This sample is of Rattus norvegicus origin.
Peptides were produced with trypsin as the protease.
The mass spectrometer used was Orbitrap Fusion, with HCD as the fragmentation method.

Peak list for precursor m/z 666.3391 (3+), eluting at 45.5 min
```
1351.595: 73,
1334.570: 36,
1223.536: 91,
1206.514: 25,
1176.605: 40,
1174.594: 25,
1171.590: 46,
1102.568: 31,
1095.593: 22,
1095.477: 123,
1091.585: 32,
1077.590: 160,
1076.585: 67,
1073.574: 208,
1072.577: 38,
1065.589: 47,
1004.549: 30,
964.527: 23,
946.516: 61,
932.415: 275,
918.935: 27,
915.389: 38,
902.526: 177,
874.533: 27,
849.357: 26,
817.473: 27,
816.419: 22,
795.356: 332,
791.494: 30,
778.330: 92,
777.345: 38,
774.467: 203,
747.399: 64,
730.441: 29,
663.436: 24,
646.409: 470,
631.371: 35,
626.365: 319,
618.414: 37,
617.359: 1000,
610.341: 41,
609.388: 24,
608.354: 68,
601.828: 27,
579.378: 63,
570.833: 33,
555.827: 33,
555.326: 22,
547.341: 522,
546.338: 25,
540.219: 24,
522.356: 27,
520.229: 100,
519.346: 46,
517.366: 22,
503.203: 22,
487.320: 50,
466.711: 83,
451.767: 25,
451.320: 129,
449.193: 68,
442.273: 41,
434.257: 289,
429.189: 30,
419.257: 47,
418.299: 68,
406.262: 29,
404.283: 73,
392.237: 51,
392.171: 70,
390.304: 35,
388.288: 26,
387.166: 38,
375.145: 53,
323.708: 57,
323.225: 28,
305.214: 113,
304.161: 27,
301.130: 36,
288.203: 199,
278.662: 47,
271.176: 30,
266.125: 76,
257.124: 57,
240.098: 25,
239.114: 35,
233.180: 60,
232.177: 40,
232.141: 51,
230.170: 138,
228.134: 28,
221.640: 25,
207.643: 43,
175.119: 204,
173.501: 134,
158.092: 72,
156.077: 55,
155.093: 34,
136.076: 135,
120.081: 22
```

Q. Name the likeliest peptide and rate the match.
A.
  (+304.21)-ELVQQYHQFQC(+57.02)GR, 99%

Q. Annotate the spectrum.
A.
  120.081 immonium F
  136.076 immonium Y
  158.092 y1-17
  175.119 y1
  228.134 int. VQ
  232.141 y2
  257.124 int. QQ
  266.125 int. HQ
  301.130 int. YH
  305.214 intact tag
  375.145 y3-17
  392.171 y3
  406.262 a1
  429.189 int. QYH
  434.257 b1
  466.711 y7^2
  503.203 y4-17
  519.346 a2
  520.229 y4
  547.341 b2
  601.828 b7^2
  618.414 a3
  646.409 b3
  774.467 b4
  778.330 y6-17
  795.356 y6
  874.533 a5
  902.526 b5
  915.389 y7-17
  932.415 y7
  1065.589 b6
  1095.477 y8
  1206.514 y9-17
  1223.536 y9
  1334.570 y10-17
  1351.595 y10

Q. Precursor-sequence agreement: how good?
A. m/z (calc) = 666.3376; error = +2.3 ppm.

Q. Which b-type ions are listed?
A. b1, b2, b3, b4, b5, b6 and b7.

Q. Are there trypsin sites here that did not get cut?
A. None.

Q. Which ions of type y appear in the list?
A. y1, y2, y3, y4, y6, y7, y8, y9 and y10.